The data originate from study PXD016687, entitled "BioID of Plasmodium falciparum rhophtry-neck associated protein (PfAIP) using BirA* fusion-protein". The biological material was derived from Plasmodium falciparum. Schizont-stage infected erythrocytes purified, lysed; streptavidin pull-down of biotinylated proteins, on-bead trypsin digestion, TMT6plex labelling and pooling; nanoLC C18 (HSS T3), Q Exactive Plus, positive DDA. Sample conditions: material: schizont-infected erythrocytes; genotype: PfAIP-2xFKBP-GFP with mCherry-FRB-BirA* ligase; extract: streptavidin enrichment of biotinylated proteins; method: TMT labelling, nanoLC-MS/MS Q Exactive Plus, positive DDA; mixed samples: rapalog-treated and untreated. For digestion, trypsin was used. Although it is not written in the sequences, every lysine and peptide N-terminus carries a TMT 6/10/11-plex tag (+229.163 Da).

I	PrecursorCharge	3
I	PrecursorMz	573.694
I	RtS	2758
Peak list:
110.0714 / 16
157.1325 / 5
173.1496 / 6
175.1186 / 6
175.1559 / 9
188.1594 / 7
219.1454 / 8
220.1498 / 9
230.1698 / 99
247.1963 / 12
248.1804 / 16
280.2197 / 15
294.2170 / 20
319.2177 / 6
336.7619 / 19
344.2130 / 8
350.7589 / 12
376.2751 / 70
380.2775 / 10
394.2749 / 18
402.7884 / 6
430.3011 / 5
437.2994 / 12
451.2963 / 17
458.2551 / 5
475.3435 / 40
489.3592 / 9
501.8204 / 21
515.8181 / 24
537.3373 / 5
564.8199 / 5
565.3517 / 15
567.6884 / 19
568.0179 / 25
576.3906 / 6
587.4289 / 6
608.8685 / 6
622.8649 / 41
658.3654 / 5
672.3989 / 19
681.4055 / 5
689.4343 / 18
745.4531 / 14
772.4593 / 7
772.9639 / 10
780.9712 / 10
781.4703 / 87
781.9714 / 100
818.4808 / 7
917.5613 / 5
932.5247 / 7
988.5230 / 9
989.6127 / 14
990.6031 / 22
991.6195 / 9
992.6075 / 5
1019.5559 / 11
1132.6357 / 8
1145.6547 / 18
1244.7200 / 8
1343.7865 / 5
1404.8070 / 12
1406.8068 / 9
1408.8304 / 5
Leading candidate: KLSNEDVVK (0.99)
Calculated monoisotopic mass: 1718.0547 Da
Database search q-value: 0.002
Source protein: Uncharacterized protein (PF3D7_0204200, Q8I665)
Species: Plasmodium falciparum
Identified fragments:
| m/z | ion |
|---|---|
| 376.2751 | y1 |
| 475.3435 | y2 |
| 689.4343 | y4 |
| 818.4808 | y5 |
| 932.5247 | y6 |
| 1019.5559 | y7 |
| 1132.6357 | y8 |
| 587.4289 | b1 |
| 294.2170 | b1²⁺ |
| 350.7589 | b2²⁺ |
| 394.2749 | b3²⁺ |
| 451.2963 | b4²⁺ |
| 515.8181 | b5²⁺ |
| 1145.6547 | b6 |
| 1244.7200 | b7 |
| 622.8649 | b7²⁺ |
| 1343.7865 | b8 |
| 672.3989 | b8²⁺ |
| 458.2551 | y6-NH3²⁺ |
| 564.8199 | b6-NH3²⁺ |
| 567.6884 | parent-H2O³⁺ |
| 568.0179 | parent-NH3³⁺ |
| 230.1698 | intact tag |